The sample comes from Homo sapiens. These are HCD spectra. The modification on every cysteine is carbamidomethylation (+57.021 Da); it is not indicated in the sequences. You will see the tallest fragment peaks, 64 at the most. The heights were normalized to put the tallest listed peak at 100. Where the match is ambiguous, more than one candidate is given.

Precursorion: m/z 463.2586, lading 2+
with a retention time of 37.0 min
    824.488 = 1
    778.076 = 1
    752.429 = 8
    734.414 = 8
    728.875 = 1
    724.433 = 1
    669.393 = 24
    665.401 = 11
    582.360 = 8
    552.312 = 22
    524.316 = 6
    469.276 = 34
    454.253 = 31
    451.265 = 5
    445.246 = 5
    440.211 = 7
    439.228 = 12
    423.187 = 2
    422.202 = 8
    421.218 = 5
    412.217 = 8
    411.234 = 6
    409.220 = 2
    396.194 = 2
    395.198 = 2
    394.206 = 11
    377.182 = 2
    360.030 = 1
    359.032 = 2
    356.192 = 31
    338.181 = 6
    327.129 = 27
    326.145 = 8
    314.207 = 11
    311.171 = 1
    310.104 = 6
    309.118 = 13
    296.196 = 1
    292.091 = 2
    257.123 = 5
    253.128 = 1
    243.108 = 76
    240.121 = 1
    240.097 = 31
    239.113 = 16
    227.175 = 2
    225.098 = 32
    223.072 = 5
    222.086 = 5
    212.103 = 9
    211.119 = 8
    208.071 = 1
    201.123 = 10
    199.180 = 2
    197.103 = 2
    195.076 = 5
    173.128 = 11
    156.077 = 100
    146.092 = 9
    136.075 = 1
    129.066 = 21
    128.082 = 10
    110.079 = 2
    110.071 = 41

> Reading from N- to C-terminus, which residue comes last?
Histidine, written H.

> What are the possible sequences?
* QQSLLLSH, probability 0.99

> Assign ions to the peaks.
ion	m/z
imm. H	110.07
y1	156.08
internal-SL-CO	173.13
internal-LL-CO	199.18
internal-SL	201.12
y2-H2O	225.10
internal-LL	227.18
b2-H2O	239.11
b2-NH3	240.10
y2	243.11
b2	257.12
internal-SLL-H2O	296.20
internal-SLL	314.21
b3-H2O	326.15
b3-NH3	327.13
y3-H2O	338.18
y3	356.19
b4-H2O	439.23
b4-NH3	440.21
y4-H2O	451.27
prec-H2O^2+	454.25
y4	469.28
b5-H2O	552.31
y5	582.36
b6-H2O	665.40
y6	669.39
b7-H2O	752.43

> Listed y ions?
y1, y2, y3, y4, y5 and y6.

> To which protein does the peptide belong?
Zinc finger protein 169 (ZNF169, Q14929), residues 385 to 392.